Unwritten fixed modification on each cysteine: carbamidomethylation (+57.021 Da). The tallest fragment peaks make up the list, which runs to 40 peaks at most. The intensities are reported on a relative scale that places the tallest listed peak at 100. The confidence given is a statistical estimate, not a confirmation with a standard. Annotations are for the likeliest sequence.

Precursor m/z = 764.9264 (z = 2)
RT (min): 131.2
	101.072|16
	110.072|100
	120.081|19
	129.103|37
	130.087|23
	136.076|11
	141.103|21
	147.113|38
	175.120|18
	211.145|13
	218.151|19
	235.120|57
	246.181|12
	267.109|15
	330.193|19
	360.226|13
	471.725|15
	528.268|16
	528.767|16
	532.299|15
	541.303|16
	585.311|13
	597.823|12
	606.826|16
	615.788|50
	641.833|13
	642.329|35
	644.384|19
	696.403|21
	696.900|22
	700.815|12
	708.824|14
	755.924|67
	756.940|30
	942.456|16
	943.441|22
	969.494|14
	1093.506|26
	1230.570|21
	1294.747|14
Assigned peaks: 147.113 = y1 +K; 218.151 = y2 +A; 644.384 = y6; 1294.747 = y12; 696.403 = y13²⁺ +P; 235.120 = b2 +HP; 541.303 = b10²⁺; 606.826 = b11²⁺ +M; 129.103 = y1-H2O; 130.087 = y1-NH3; 330.193 = b3-H2O; 532.299 = b10-H2O²⁺; 597.823 = b11-H2O²⁺; 755.924 = precursor-H2O²⁺; 211.145 = int(PL); 110.072 = imm. H; 696.900 = y13²⁺+i
Candidates:
1) HPLLVGHMPVMVAK (prob. 99%)
PTMs: none
Elemental formula: C70H117N19O15S2
Share of listed intensity explained: 54%
Source protein: Rho guanine nucleotide exchange factor 10 (ARHGEF10, O15013)
Residues: 877-890
Species: Homo sapiens
Measured neutral mass: 1527.838 Da

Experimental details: Sample origin: Homo sapiens. Which fragmentation method? HCD.